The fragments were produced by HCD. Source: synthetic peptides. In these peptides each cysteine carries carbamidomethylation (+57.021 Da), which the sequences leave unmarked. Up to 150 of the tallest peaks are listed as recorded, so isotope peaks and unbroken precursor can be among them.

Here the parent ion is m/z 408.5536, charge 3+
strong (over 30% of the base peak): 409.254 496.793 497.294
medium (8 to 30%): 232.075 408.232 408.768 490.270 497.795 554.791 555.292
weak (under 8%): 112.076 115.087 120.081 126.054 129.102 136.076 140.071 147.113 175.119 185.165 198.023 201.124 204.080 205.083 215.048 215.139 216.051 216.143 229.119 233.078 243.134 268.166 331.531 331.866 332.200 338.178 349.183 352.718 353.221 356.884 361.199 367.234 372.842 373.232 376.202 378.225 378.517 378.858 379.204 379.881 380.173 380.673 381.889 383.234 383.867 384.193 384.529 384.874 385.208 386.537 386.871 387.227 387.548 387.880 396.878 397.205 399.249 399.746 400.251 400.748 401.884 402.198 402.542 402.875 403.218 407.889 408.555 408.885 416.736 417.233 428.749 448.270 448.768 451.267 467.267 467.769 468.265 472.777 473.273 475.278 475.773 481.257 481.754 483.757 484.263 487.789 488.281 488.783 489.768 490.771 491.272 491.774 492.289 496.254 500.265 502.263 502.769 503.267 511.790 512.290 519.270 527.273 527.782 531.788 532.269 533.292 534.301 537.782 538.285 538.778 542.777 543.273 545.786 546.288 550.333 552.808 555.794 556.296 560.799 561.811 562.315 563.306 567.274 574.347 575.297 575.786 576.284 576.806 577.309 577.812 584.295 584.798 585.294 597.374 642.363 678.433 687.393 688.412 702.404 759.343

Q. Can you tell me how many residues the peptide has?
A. The peptide is 10 residues long.

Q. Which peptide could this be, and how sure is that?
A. ACPPRAPLWR (very strong, 99%)

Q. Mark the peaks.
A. [(496.79, "y8^2"), (497.29, "y8^2 iso1"), (497.80, "y8^2 iso2"), (232.08, "b2"), (331.53, "y8^3"), (204.08, "a2"), (408.56, "parent^3"), (331.87, "y8^3 iso1"), (448.27, "y7^2"), (384.87, "y9^3"), (576.81, "y9^2"), (399.75, "y6^2"), (400.25, "y6^2 iso1"), (488.28, "y8-17^2"), (448.77, "y7^2 iso1"), (577.31, "y9^2 iso1"), (175.12, "y1"), (385.21, "y9^3 iso1"), (402.88, "parent-17^3"), (332.20, "y8^3 iso2"), (488.78, "y8-17^2 iso1"), (233.08, "b2 iso1"), (577.81, "y9^2 iso2"), (205.08, "a2 iso1"), (642.36, "y5"), (361.20, "y2")]